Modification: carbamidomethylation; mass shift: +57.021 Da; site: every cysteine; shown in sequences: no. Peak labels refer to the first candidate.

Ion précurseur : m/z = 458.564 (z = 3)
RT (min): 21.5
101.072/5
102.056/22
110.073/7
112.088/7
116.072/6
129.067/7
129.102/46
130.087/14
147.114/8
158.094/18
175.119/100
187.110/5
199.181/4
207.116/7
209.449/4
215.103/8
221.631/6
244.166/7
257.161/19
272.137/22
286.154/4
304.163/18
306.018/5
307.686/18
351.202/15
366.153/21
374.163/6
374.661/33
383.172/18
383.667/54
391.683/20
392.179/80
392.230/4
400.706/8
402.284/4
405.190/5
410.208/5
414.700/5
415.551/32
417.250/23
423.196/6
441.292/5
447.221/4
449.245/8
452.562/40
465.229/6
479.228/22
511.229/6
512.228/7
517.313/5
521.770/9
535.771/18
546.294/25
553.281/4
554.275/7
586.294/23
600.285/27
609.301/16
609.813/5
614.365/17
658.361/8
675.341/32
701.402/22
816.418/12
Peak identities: y1 175.119; y2 304.163; y3 417.250; y4 546.294; y5 675.341; y9^3 415.551; b2 286.154; b3^2 221.631; b6^2 414.700; b7^2 479.228; b8^2 535.771; b9^2 600.285; y1-17 158.094; b4-18 553.281; b4-17 554.275; a1 102.056; precursor-18^3 452.562; immonium Q 101.072; immonium R-17 112.088
Leading candidate: ERREQEELER
ID confidence: confident, 99%
Mods: none; Formula: C54H92N20O22; Calculated mass: 1372.6695 Da; Intensity explained: 40%; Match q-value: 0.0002; Protein: Ensconsin (MAP7, Q14244); Position in protein: 500-509; Taxon: Homo sapiens; Order not fixed by the main ion series: E4-Q5

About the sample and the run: Sampled organism(s): Homo sapiens. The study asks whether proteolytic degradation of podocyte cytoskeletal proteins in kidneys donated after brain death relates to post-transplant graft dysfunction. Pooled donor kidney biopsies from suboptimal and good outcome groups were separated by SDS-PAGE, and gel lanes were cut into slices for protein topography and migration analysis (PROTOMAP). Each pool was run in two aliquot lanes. Conditions of this sample: run type: fraction series; material: kidney cortex biopsy, pooled; fraction: gel slice 08. Proteins were digested with trypsin. Mass spectrometer used: Q Exactive HF.